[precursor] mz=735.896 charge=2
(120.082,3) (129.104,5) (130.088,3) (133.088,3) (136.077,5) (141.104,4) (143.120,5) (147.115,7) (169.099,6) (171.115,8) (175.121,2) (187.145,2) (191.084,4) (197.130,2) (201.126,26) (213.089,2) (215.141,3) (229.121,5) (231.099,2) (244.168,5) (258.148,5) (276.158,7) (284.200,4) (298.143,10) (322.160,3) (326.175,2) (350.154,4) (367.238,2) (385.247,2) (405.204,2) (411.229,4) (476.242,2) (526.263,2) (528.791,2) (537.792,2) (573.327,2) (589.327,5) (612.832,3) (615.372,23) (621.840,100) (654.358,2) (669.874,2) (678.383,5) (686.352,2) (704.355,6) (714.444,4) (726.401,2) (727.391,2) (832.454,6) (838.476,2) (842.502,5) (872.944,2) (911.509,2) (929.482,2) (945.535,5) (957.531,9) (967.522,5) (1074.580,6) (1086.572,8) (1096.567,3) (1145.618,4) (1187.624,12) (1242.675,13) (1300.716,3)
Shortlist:
1) DIPAELKDLAEEK, 0.99
Mods: none; Monoisotopic mass: 1469.7613 Da; Intensity explained: 63%; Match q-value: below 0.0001
Explained peaks:
129.104  y1-H2O
130.088  y1-NH3
141.104  int PA-CO
147.115  y1
169.099  int PA
201.126  a2
229.121  b2
258.148  y2-H2O
276.158  y2
298.143  int PAE
326.175  b3
405.204  y3
411.229  int IPAE
476.242  y4
526.263  b5
528.791  y9-H2O^2+
537.792  y9^2+
589.327  y5
612.832  y11-H2O^2+
621.840  y11^2+
654.358  int PAELKD
669.874  y12-NH3^2+
678.383  y12^2+
704.355  y6
832.454  y7
945.535  y8
1074.580  y9
1145.618  y10
1242.675  y11
Probably co-isolated: AVITEDQVPVMLR, 2+, precursor 735.91. Ions: b2 171.115, y1 175.121, b3 284.200, b4 385.247, y5 615.372, y6 714.444, y7 842.502, y8 957.531, y9 1086.572, y10 1187.624, y11 1300.716

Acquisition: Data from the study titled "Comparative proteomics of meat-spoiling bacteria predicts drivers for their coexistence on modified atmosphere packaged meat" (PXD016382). Sample details: material: bacterial cells; medium: meat simulation medium; time: exponential growth phase. enzyme=trypsin. The fragmentation method was HCD, and the measurements were made on Q Exactive HF-X.